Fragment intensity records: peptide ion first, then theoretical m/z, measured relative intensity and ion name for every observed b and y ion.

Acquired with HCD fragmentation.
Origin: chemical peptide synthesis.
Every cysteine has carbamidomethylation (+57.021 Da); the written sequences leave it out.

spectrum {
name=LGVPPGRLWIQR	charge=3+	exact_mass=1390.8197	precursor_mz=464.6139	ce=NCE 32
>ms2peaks
Peak: 171.113 / 7 (b2)
Peak: 175.119 / 6 (y1)
Peak: 270.181 / 2 (b3)
Peak: 464.287 / 2 (b5)
Peak: 464.777 / 4 (y7++)
Peak: 513.304 / 52 (y8++)
Peak: 561.830 / 100 (y9++)
Peak: 602.341 / 1 (y4)
Peak: 611.364 / 6 (y10++)
Peak: 639.875 / 27 (y11++)
Peak: 715.425 / 2 (y5)
}

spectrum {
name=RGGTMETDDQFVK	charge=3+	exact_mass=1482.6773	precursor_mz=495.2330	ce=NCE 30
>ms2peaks
Peak: 147.113 / 38 (y1)
Peak: 197.128 / 2 (y3++)
Peak: 246.181 / 12 (y2)
Peak: 271.151 / 6 (b3)
Peak: 367.169 / 2 (b7++)
Peak: 372.199 / 100 (b4)
Peak: 376.185 / 2 (y6++)
Peak: 393.250 / 12 (y3)
Peak: 424.682 / 2 (b8++)
Peak: 426.709 / 2 (y7++)
Peak: 482.195 / 3 (b9++)
Peak: 503.239 / 93 (b5)
Peak: 521.308 / 16 (y4)
Peak: 619.759 / 2 (b11++)
Peak: 632.282 / 65 (b6)
Peak: 636.335 / 37 (y5)
Peak: 733.330 / 6 (b7)
Peak: 751.362 / 40 (y6)
Peak: 848.357 / 3 (b8)
Peak: 852.410 / 45 (y7)
Peak: 981.452 / 12 (y8)
Peak: 1091.442 / 5 (b10)
}

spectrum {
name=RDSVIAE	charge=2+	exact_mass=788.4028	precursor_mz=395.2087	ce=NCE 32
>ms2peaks
Peak: 148.060 / 91 (y1)
Peak: 219.098 / 47 (y2)
Peak: 272.135 / 7 (b2)
Peak: 359.167 / 19 (b3)
Peak: 431.250 / 6 (y4)
Peak: 458.236 / 100 (b4)
Peak: 571.320 / 82 (b5)
Peak: 642.357 / 26 (b6)
}

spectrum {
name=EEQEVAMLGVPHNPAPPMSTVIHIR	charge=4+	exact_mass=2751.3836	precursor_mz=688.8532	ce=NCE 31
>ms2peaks
Peak: 175.119 / 10 (y1)
Peak: 213.135 / 2 (y3++)
Peak: 259.092 / 5 (b2)
Peak: 288.203 / 3 (y2)
Peak: 369.735 / 2 (y6++)
Peak: 387.151 / 7 (b3)
Peak: 413.251 / 3 (y7++)
Peak: 425.262 / 10 (y3)
Peak: 516.194 / 7 (b4)
Peak: 527.297 / 11 (y9++)
Peak: 538.346 / 18 (y4)
Peak: 556.300 / 5 (y15+++)
Peak: 575.824 / 100 (y10++)
Peak: 608.330 / 2 (y17+++)
Peak: 615.262 / 3 (b5)
Peak: 637.414 / 7 (y5)
Peak: 646.024 / 2 (y18+++)
Peak: 659.869 / 2 (y12++)
Peak: 686.299 / 3 (b6)
Peak: 716.890 / 3 (y13++)
Peak: 738.462 / 8 (y6)
Peak: 825.494 / 18 (y7)
Peak: 833.946 / 15 (y15++)
Peak: 911.991 / 7 (y17++)
Peak: 956.535 / 7 (y8)
Peak: 968.533 / 7 (y18++)
Peak: 1034.053 / 2 (y19++)
Peak: 1053.587 / 23 (y9)
Peak: 1069.572 / 3 (y20++)
Peak: 1150.640 / 25 (y10)
Peak: 1318.730 / 8 (y12)
}

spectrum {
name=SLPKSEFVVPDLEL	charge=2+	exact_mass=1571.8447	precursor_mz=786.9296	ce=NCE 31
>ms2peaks
Peak: 132.102 / 4 (y1)
Peak: 201.123 / 9 (b2)
Peak: 261.145 / 9 (y2)
Peak: 298.176 / 13 (b3)
Peak: 374.229 / 10 (y3)
Peak: 489.255 / 2 (y4)
Peak: 494.279 / 2 (b9++)
Peak: 586.308 / 100 (y5)
Peak: 642.346 / 7 (b6)
Peak: 685.377 / 18 (y6)
Peak: 686.872 / 2 (y12++)
Peak: 789.414 / 12 (b7)
Peak: 888.483 / 27 (b8)
Peak: 987.551 / 68 (b9)
Peak: 1199.631 / 16 (b11)
Peak: 1312.715 / 6 (b12)
Peak: 1372.736 / 4 (y12)
}

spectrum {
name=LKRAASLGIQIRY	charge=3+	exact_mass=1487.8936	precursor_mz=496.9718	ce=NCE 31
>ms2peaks
Peak: 182.081 / 6 (y1)
Peak: 270.684 / 2 (b5++)
Peak: 290.166 / 5 (y4++)
Peak: 314.200 / 5 (b6++)
Peak: 338.182 / 10 (y2)
Peak: 346.708 / 6 (y5++)
Peak: 370.742 / 15 (b7++)
Peak: 398.287 / 1 (b3)
Peak: 399.253 / 17 (b8++)
Peak: 431.761 / 1 (y7++)
Peak: 451.266 / 36 (y3)
Peak: 455.795 / 11 (b9++)
Peak: 519.825 / 4 (b10++)
Peak: 540.362 / 8 (b5)
Peak: 579.325 / 100 (y4)
Peak: 624.365 / 5 (y11++)
Peak: 627.394 / 14 (b6)
Peak: 654.417 / 2 (b12++)
Peak: 688.412 / 8 (y12++)
Peak: 692.409 / 16 (y5)
Peak: 740.478 / 13 (b7)
Peak: 749.430 / 57 (y6)
Peak: 797.499 / 41 (b8)
Peak: 862.515 / 3 (y7)
Peak: 910.583 / 6 (b9)
Peak: 949.547 / 1 (y8)
}

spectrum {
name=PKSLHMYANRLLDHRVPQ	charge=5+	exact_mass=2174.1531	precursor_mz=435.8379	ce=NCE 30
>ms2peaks
Peak: 147.076 / 64 (y1)
Peak: 226.155 / 24 (b2)
Peak: 244.129 / 100 (y2)
Peak: 282.169 / 93 (b5++)
Peak: 310.162 / 5 (b8+++)
Peak: 313.187 / 5 (b3)
Peak: 318.682 / 33 (y5++)
Peak: 343.198 / 19 (y3)
Peak: 347.689 / 31 (b6++)
Peak: 400.210 / 10 (b10+++)
Peak: 426.271 / 5 (b4)
Peak: 429.221 / 21 (b7++)
Peak: 437.905 / 7 (b11+++)
Peak: 440.249 / 7 (y11+++)
Peak: 489.280 / 24 (y8++)
Peak: 494.604 / 19 (y12+++)
Peak: 499.299 / 31 (y4)
Peak: 513.942 / 43 (b13+++)
Peak: 538.284 / 17 (y13+++)
Peak: 559.628 / 7 (b14+++)
Peak: 563.330 / 29 (b5)
Peak: 583.970 / 31 (y14+++)
Peak: 611.662 / 7 (b15+++)
Peak: 624.352 / 14 (y10++)
Peak: 636.358 / 60 (y5)
Peak: 644.684 / 14 (b16+++)
Peak: 650.676 / 17 (y16+++)
Peak: 656.353 / 7 (b11++)
Peak: 659.871 / 52 (y11++)
Peak: 694.370 / 7 (b6)
Peak: 741.402 / 48 (y12++)
Peak: 751.385 / 7 (y6)
Peak: 770.409 / 10 (b13++)
Peak: 806.922 / 17 (y13++)
}

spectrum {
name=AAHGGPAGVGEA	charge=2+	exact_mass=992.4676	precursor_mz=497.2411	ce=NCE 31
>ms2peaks
Peak: 143.081 / 2 (b2)
Peak: 219.098 / 6 (y2)
Peak: 276.119 / 21 (y3)
Peak: 280.140 / 12 (b3)
Peak: 310.151 / 8 (b8++)
Peak: 337.162 / 9 (b4)
Peak: 359.685 / 10 (b9++)
Peak: 388.196 / 10 (b10++)
Peak: 394.183 / 17 (b5)
Peak: 432.209 / 4 (y5)
Peak: 452.717 / 4 (b11++)
Peak: 503.246 / 2 (y6)
Peak: 562.273 / 22 (b7)
Peak: 619.295 / 100 (b8)
Peak: 718.363 / 90 (b9)
Peak: 775.385 / 74 (b10)
Peak: 904.427 / 9 (b11)
}

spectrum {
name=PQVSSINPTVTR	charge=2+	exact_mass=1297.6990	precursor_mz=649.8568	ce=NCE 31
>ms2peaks
Peak: 175.119 / 3 (y1)
Peak: 226.119 / 100 (b2)
Peak: 276.167 / 4 (y2)
Peak: 325.187 / 28 (b3)
Peak: 375.235 / 2 (y3)
Peak: 412.219 / 7 (b4)
Peak: 476.283 / 1 (y4)
Peak: 499.251 / 3 (b5)
Peak: 573.336 / 28 (y5)
Peak: 612.335 / 2 (b6)
Peak: 687.378 / 28 (y6)
Peak: 726.378 / 3 (b7)
Peak: 800.462 / 15 (y7)
Peak: 887.495 / 24 (y8)
Peak: 974.527 / 87 (y9)
Peak: 1073.595 / 87 (y10)
Peak: 1201.654 / 8 (y11)
}

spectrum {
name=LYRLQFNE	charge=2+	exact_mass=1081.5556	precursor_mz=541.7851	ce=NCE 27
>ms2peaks
Peak: 148.060 / 33 (y1)
Peak: 262.103 / 36 (y2)
Peak: 277.155 / 10 (b2)
Peak: 337.703 / 11 (b5++)
Peak: 409.172 / 14 (y3)
Peak: 411.237 / 11 (b6++)
Peak: 433.256 / 26 (b3)
Peak: 468.259 / 15 (b7++)
Peak: 546.340 / 14 (b4)
Peak: 674.398 / 100 (b5)
Peak: 806.416 / 30 (y6)
Peak: 821.467 / 74 (b6)
Peak: 935.510 / 35 (b7)
Peak: 969.479 / 16 (y7)
}